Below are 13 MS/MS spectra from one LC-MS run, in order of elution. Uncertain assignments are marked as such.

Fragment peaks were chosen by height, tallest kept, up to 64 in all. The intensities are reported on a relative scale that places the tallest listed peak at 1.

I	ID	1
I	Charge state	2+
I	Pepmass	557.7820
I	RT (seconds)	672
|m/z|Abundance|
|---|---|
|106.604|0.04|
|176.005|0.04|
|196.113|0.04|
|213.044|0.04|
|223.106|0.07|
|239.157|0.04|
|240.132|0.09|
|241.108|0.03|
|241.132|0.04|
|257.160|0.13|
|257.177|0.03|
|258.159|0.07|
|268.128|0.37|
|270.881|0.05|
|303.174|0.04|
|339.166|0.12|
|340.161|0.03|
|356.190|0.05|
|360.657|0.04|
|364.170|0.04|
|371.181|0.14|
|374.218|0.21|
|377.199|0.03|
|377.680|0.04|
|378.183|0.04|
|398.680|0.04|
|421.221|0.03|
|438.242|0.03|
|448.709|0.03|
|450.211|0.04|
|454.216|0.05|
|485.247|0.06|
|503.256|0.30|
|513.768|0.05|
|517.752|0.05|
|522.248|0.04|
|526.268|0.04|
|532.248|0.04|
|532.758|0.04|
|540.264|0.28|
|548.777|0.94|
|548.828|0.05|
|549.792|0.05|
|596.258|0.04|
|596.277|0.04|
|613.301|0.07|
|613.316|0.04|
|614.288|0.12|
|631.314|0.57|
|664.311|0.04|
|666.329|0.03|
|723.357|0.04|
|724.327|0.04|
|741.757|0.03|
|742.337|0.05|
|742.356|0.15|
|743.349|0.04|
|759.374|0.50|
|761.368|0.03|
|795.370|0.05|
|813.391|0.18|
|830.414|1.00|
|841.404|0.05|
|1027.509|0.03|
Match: (cam)-QVAQQEAQR
Posterior probability: 0.60
Other candidates: n/a
Explained peaks: y7 at 830.414, prec-H2O²⁺ at 548.777, y5 at 631.314, y6 at 759.374, b2-NH3 at 268.128, y4 at 503.256, y3 at 374.218, y7-NH3 at 813.391, y6-NH3 at 742.356, y6-H2O²⁺ at 371.181, a2 at 257.160, b3-NH3 at 339.166, y5-NH3 at 614.288, y5-H2O at 613.301, y4-H2O at 485.247, b3 at 356.190, b7-NH3 at 795.370, y2 at 303.174, b6-NH3 at 724.327

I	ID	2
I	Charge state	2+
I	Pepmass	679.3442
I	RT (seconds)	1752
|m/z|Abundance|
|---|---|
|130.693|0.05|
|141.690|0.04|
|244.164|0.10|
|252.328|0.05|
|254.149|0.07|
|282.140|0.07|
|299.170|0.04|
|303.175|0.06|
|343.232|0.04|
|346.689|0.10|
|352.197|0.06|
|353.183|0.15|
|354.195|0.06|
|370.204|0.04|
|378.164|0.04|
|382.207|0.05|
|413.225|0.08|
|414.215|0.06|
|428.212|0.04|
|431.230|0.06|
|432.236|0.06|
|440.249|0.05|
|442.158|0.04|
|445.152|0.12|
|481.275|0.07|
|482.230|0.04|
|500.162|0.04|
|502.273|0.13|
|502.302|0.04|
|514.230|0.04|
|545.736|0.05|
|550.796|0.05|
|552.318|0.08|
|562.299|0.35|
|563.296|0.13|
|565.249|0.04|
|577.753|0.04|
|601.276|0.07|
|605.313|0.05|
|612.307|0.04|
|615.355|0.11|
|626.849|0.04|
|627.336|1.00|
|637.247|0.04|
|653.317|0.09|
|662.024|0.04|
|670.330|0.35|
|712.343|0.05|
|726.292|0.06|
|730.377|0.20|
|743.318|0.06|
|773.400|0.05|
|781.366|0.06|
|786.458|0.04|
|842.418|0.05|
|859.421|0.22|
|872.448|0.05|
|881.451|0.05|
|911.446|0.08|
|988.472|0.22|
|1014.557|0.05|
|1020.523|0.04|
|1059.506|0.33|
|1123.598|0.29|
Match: (cam)-QLAEEDLAQQR
Posterior probability: 0.45
Other candidates: n/a
Explained peaks: prec-H2O²⁺ at 670.330, y9 at 1059.506, y7 at 859.421, y8 at 988.472, y6 at 730.377, b3-NH3 at 353.183, y4 at 502.273, AEED internal at 445.152, y5 at 615.355, y3-H2O at 413.225, b2-NH3 at 282.140, b6-NH3 at 726.292, b3-H2O at 352.197, y2 at 303.175, b6 at 743.318, y3 at 431.230, y3-NH3 at 414.215, b3 at 370.204, b4-NH3 at 482.230, DLAQ internal at 428.212, b2 at 299.170

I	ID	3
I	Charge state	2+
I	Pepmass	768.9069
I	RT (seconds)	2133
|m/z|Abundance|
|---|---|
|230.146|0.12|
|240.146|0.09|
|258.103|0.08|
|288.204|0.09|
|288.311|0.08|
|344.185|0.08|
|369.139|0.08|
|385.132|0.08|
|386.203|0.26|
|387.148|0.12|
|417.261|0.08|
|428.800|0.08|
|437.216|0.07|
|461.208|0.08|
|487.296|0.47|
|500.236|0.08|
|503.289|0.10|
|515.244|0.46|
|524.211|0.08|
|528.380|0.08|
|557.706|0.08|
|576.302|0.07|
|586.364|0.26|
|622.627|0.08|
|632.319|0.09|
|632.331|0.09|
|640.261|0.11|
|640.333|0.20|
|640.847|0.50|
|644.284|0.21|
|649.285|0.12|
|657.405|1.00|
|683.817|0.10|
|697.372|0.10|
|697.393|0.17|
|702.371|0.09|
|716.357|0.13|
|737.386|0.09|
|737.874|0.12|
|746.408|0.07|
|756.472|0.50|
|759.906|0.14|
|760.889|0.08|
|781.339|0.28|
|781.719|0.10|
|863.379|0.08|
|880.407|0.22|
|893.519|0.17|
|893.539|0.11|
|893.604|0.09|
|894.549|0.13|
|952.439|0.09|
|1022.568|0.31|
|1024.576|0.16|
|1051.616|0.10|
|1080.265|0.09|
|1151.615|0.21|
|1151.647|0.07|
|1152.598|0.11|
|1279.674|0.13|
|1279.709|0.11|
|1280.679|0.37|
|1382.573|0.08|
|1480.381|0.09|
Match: (cam)-SLQEEHVAVAQLR
Posterior probability: 0.75
Other candidates: n/a
Explained peaks: y6 at 657.405, y7 at 756.472, y4 at 487.296, b4 at 515.244, y9 at 1022.568, b6 at 781.339, b3 at 386.203, y5 at 586.364, b7 at 880.407, b5 at 644.284, y10 at 1151.615, y11²⁺ at 640.333, prec-H2O²⁺ at 759.906, y11 at 1279.674, a2 at 230.146, QEE internal at 387.148, y8 at 893.539, y2 at 288.204, b7-NH3 at 863.379, QEE-H2O internal at 369.139, LQEE internal at 500.236, QEEH internal at 524.211, y10²⁺ at 576.302

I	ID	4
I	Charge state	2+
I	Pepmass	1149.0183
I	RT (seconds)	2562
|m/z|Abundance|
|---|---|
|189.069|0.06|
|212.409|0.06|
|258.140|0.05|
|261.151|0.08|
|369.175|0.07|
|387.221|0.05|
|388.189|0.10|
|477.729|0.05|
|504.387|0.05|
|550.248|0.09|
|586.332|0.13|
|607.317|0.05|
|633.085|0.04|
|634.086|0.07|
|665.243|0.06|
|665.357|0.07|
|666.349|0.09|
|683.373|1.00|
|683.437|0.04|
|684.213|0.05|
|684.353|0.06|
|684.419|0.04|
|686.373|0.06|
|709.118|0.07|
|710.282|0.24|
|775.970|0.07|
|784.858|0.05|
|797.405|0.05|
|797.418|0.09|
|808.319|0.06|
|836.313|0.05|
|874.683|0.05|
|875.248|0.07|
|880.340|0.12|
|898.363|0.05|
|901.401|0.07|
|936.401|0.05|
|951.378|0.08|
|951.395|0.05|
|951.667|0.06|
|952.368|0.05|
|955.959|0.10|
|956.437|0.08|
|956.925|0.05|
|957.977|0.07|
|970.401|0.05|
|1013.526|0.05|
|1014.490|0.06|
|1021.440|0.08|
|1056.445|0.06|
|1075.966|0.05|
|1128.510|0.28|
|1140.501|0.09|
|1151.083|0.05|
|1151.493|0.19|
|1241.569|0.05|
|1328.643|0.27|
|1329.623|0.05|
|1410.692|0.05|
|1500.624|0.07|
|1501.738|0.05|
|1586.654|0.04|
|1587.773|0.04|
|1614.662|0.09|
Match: (cam)-SLEYC(cam)STASIDSENPPDLNK
Posterior probability: 0.35
Other candidates: n/a
Explained peaks: y6 at 683.373, y10 at 1128.510, y12 at 1328.643, b5 at 710.282, b10-H2O at 1151.493, b7-H2O at 880.340, b14 at 1614.662, prec-NH3²⁺ at 1140.501, y6-NH3 at 666.349, y7 at 797.418, b4 at 550.248, y2 at 261.151, y6-H2O at 665.357, b13 at 1500.624, b3-H2O at 369.175, b9 at 1056.445, b8-H2O at 951.395, b7 at 898.363, y15 at 1587.773

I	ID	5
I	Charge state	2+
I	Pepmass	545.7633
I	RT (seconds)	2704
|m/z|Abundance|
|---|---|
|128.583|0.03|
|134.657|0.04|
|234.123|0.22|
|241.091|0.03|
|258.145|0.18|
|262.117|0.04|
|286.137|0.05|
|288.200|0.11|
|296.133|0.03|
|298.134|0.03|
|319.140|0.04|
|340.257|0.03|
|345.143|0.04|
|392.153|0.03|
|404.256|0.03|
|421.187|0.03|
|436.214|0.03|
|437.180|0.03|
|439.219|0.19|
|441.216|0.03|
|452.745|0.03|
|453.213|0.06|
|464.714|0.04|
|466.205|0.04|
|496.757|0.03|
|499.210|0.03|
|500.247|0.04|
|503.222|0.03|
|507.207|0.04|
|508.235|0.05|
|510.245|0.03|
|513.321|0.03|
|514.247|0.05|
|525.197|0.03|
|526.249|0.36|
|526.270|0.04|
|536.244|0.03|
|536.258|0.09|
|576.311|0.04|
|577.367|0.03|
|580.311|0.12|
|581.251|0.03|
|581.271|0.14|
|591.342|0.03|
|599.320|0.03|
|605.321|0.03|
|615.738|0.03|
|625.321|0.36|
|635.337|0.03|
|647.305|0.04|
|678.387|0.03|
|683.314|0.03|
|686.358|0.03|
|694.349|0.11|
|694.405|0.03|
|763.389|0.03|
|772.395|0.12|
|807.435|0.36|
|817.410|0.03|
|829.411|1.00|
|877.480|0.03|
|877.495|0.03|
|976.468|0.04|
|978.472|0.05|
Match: (cam)-GFGFVSYEK
Posterior probability: 0.90
Other candidates: n/a
Explained peaks: y7 at 829.411, y4 at 526.249, y5 at 625.321, a2 at 234.123, y3 at 439.219, y2-H2O at 258.145, y6 at 772.395, y4-H2O at 508.235, b4 at 466.205, b2 at 262.117, b3 at 319.140, y8 at 976.468

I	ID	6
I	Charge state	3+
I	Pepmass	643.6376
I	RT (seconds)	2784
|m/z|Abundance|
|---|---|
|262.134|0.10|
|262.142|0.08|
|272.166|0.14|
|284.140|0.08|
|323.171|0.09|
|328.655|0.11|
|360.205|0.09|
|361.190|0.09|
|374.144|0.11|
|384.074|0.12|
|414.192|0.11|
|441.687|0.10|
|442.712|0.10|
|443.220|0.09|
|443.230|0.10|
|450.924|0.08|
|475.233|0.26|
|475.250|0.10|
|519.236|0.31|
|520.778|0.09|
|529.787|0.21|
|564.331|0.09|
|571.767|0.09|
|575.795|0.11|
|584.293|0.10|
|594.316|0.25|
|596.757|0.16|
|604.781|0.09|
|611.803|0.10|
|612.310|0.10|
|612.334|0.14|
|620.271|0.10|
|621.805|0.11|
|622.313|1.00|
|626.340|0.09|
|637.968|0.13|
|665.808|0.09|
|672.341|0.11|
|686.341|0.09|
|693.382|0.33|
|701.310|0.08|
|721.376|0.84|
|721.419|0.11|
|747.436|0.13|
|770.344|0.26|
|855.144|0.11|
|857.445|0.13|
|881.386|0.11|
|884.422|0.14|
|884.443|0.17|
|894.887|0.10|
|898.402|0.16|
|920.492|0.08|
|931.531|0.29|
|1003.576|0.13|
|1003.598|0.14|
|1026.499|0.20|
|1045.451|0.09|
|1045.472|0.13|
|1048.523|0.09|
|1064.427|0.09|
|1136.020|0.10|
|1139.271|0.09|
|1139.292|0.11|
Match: (cam)-RGFGFVYFQNHDAADK
Posterior probability: 0.70
Other candidates: n/a
Explained peaks: b5 at 622.313, b6 at 721.376, a6 at 693.382, y5 at 519.236, b4 at 475.233, y7 at 770.344, a5 at 594.316, b7 at 884.443, y8 at 898.402, prec-NH3³⁺ at 637.968, y9 at 1045.472, y6²⁺ at 328.655, y8-NH3 at 881.386, b6²⁺ at 361.190, b9-NH3²⁺ at 571.767, y10²⁺ at 604.781, y2 at 262.142

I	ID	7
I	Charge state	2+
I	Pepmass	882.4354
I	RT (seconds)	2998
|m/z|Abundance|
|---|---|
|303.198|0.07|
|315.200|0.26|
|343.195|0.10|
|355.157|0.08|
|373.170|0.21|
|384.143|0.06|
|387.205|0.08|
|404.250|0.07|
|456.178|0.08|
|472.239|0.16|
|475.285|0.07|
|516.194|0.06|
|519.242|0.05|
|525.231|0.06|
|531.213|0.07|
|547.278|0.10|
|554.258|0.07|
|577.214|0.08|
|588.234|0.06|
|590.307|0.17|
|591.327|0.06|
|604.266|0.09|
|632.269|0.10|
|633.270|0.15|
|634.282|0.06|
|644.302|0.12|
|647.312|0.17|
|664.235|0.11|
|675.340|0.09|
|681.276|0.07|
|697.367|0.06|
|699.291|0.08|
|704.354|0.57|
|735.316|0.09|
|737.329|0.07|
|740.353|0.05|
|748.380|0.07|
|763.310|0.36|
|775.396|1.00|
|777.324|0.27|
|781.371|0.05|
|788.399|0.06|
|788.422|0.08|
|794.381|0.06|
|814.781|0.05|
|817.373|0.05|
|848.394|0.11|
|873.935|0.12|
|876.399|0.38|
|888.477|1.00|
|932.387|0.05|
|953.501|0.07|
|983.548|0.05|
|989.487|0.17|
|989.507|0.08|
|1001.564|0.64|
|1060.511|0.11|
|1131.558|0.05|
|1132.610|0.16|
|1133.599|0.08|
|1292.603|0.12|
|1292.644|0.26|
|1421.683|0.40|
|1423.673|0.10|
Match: no peptide assigned

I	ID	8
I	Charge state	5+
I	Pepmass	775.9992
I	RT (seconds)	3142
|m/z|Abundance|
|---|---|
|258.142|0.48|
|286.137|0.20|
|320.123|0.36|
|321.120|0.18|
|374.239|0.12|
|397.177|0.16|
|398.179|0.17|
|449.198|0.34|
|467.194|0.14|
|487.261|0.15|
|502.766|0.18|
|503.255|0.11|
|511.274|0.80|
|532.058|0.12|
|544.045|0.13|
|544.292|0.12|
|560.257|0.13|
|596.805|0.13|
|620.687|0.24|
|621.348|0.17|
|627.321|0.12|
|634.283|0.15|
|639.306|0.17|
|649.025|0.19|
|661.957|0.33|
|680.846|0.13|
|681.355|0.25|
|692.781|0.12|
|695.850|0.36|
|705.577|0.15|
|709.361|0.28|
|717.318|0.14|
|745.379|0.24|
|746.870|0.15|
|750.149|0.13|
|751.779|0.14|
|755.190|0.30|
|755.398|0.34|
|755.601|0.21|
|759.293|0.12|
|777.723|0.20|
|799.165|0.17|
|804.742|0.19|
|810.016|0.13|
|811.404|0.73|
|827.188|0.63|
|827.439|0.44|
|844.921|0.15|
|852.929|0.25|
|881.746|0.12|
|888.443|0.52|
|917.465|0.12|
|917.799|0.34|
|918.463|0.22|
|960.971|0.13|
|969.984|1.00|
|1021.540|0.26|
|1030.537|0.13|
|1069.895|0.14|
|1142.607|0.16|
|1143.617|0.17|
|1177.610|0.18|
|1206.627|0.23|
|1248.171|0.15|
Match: GDFFPPERPQQLPH(cam)GLGGIGMGLGPGGQPIDANHLNK
Posterior probability: 0.30
Other candidates: GDFFPPE(cam)RPQQLPHGLGGIGMGLGPGGQPIDANHLNK (0.05)
The doubt is over which residue is modified.
Explained peaks under the best match: y9²⁺ at 511.274, y7 at 811.404, y18²⁺ at 888.443, b3 at 320.123, y14²⁺ at 709.361, y9 at 1021.540, y11 at 1206.627, y9-NH3²⁺ at 502.766, b13-NH3²⁺ at 746.870, b4 at 467.194, y13²⁺ at 680.846, y3 at 374.239

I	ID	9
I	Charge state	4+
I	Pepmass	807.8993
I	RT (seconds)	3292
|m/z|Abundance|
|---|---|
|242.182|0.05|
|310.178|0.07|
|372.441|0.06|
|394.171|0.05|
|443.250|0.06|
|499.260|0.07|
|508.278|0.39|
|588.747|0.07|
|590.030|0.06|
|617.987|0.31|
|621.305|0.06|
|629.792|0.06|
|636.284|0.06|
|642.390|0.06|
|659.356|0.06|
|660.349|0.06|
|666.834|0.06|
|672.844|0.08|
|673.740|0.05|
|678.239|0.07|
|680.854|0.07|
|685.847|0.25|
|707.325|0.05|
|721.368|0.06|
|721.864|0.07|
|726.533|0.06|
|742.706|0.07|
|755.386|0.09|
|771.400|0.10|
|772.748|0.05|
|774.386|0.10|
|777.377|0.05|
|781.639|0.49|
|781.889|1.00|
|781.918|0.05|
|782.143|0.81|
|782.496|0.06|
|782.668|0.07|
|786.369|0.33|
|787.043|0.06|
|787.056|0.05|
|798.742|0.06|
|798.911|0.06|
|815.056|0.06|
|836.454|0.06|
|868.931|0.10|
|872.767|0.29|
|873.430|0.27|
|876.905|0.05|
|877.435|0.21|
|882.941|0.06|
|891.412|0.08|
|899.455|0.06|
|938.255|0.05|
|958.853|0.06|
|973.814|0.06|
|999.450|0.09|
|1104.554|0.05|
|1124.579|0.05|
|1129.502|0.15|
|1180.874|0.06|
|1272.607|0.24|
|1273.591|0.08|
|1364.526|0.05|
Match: (cam)-LETMPLYLEDDIRPDIKDDIYDPTYK
Posterior probability: 0.15
Other candidates: LETMPLYLEDDIRPD(cam)IKDDIYDPTYK (0.05); LETMPLYLEDD(cam)IRPDIKDDIYDPTYK (0.05)
The doubt is over which residue is modified.
Explained peaks under the best match: y4 at 508.278, y6 at 786.369, y15³⁺ at 617.987, y11²⁺ at 685.847, y9 at 1129.502, y2 at 310.178, y7 at 899.455, b24³⁺ at 973.814, b19³⁺ at 777.377

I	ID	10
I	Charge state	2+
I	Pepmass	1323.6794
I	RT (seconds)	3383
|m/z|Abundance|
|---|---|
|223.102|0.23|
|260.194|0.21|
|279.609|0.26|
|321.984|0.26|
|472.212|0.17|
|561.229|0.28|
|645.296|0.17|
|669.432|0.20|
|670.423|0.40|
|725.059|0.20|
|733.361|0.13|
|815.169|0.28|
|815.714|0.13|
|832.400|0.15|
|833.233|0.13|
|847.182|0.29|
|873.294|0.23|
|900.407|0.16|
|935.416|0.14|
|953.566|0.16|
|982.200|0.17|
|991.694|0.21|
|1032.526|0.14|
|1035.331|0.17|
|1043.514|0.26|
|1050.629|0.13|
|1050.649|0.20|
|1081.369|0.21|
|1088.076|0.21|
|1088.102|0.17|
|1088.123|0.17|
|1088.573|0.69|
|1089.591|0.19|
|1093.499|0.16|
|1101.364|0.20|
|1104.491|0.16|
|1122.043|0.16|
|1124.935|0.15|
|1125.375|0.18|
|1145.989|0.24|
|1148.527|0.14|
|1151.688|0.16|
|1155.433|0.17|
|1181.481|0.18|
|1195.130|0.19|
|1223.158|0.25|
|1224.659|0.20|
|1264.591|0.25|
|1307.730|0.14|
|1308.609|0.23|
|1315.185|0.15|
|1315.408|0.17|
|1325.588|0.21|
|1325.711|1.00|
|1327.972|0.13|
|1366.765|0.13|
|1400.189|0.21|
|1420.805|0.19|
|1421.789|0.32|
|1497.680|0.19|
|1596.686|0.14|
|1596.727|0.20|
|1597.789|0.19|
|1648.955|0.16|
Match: (cam)-GSGGGVPGGSETGGLGGPGTPGGGLPQLALK
Posterior probability: 0.35
Other candidates: n/a
Explained peaks: y29²⁺ at 1223.158, y2 at 260.194, y25²⁺ at 1088.076, y6 at 669.432, b20 at 1596.727, b6 at 472.212, y10 at 953.566, y12 at 1151.688, prec-NH3²⁺ at 1315.185, y11 at 1050.629

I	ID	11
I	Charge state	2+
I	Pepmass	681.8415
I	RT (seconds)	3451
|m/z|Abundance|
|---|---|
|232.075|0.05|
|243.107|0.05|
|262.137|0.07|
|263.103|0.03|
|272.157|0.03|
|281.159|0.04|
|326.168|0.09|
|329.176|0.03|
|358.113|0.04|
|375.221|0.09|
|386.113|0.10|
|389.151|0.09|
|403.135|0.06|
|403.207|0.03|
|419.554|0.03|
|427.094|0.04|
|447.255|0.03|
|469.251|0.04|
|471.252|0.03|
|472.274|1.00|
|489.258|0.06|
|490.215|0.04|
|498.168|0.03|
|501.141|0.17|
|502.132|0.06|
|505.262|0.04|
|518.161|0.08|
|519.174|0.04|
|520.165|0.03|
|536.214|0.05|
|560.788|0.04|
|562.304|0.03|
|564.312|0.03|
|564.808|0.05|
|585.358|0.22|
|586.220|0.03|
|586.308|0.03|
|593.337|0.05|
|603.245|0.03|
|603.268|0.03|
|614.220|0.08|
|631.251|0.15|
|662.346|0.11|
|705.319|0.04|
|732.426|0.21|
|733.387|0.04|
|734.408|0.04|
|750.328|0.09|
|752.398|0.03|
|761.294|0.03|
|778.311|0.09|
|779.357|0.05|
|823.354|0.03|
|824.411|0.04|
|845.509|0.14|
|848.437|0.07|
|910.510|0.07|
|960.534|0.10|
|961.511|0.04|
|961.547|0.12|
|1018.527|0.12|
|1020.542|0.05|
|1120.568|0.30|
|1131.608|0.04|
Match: (cam)-NAC(cam)DLFIPLDK
Posterior probability: 0.60
Other candidates: n/a
Explained peaks: y4 at 472.274, y9 at 1120.568, y5 at 585.358, y6 at 732.426, b4-NH3 at 501.141, b5 at 631.251, y7 at 845.509, y8 at 960.534, b3-NH3 at 386.113, PLD internal at 326.168, y3 at 375.221, b6 at 778.311, b5-NH3 at 614.220, b4 at 518.161, y2 at 262.137, b3 at 403.135, C(cam)DLF internal at 536.214, b2 at 243.107, AC(cam) internal at 232.075, y9²⁺ at 560.788, b6-NH3 at 761.294

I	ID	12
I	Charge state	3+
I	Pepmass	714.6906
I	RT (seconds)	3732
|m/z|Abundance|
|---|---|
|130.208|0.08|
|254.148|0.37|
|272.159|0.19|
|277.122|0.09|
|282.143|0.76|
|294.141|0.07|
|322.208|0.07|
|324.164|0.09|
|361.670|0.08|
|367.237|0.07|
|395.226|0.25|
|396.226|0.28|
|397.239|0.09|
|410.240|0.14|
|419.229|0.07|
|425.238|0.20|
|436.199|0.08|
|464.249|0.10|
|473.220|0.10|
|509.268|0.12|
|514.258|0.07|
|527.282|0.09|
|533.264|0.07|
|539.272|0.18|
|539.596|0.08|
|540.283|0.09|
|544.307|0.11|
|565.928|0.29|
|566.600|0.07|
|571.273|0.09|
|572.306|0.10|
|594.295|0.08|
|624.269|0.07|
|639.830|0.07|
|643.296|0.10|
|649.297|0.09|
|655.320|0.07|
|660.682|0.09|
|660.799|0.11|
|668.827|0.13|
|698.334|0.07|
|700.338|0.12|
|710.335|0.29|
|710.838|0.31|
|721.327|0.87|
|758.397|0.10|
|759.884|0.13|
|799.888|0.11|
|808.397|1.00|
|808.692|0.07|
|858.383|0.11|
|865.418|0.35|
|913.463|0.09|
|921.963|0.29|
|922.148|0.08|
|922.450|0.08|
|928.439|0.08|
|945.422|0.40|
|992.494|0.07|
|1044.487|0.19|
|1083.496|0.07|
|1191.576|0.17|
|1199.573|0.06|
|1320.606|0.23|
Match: E(cam)LLNPVVEFVSHPSTTC(cam)R
Posterior probability: 0.30
Other candidates: (cam)-ELLNPVVEFVSHPSTTC(cam)R (0.20)
The doubt is over which residue is modified.
Explained peaks under the best match: y14²⁺ at 808.397, y6 at 721.327, b2-H2O at 282.143, y8 at 945.422, y15²⁺ at 865.418, y12²⁺ M+1 at 710.838, y12²⁺ at 710.335, y16²⁺ at 921.963, b3-H2O at 395.226, y11 at 1320.606, PVVE internal at 425.238, a2 at 272.159, y9 at 1044.487, y10 at 1191.576, NPVV internal at 410.240, y13²⁺ at 759.884, b4-H2O at 509.268, y11²⁺ at 660.799, y7 at 858.383, y14-NH3²⁺ at 799.888, y8²⁺ at 473.220, PVVEF internal at 572.306, y16-NH3²⁺ at 913.463, VSH internal at 324.164, b4 at 527.282, y3 at 436.199, y5 at 624.269

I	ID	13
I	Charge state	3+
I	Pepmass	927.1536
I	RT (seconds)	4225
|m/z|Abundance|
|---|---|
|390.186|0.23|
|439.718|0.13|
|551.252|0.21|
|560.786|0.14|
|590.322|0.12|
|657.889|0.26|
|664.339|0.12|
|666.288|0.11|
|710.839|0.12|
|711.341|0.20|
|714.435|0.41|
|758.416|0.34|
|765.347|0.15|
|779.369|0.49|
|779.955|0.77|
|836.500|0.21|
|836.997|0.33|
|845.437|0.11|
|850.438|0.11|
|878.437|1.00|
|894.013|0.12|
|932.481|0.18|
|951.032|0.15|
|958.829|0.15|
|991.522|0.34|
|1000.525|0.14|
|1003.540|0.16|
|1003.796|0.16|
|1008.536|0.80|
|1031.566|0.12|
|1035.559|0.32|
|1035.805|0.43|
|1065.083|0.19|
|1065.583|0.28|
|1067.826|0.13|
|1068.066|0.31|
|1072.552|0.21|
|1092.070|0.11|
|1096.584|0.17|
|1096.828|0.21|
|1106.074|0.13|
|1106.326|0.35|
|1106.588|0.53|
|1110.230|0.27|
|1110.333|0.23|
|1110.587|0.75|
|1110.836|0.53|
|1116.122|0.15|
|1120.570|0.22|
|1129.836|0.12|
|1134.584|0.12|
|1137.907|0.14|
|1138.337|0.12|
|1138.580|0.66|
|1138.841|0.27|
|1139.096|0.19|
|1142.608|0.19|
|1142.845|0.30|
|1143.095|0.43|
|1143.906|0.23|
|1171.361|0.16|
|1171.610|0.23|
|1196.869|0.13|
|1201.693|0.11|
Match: MPSQISLRDLSEVLEAEKVPHNQR selected as M+3
Posterior probability: 0.30
Other candidates: n/a
Explained peaks: y19²⁺ at 1110.587, b21-H2O²⁺ at 1171.610, y16²⁺ at 932.481

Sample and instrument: Derived from Homo sapiens. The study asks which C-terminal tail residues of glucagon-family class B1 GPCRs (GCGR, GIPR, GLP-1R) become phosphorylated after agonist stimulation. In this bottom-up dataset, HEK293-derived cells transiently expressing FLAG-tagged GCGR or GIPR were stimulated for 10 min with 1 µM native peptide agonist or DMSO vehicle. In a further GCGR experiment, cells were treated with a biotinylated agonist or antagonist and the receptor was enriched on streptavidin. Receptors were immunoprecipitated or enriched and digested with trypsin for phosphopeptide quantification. Sample conditions: strain: FreeStyle 293-F; material: cells; treatment: biotinylated GCGR agonist; dose: 1 µM; time: 10 min. The proteins underwent trypsin digestion.